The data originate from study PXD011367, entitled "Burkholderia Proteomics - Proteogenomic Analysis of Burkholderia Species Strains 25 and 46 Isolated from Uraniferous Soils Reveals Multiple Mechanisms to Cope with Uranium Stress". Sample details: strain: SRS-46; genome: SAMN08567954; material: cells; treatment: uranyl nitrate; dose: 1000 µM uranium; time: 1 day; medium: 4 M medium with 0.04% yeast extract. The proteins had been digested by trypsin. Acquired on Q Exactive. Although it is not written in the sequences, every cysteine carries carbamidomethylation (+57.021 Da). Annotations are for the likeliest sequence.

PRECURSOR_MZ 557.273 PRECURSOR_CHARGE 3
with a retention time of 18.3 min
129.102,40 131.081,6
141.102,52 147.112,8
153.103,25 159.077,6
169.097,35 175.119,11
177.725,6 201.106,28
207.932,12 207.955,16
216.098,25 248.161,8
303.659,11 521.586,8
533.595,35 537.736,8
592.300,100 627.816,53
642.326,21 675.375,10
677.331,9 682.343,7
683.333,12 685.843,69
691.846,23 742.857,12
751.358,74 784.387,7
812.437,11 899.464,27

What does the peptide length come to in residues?
16 amino acid residues.

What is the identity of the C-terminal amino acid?
The residue is lysine (K).

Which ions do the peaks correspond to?
147.112 = y_1 | 248.161 = y_2 | 675.375 = y_6 | 812.437 = y_7 | 899.464 = y_8 | 642.326 = y_12++ | 685.843 = y_13++ | 751.358 = y_14++ | 533.595 = y_15+++ | 169.097 = b_2 | 129.102 = y_1-H2O | 677.331 = y_13-NH3++ | 141.102 = a_2

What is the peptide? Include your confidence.
APMSGNNVSHANNKTK
Est. probability: 99%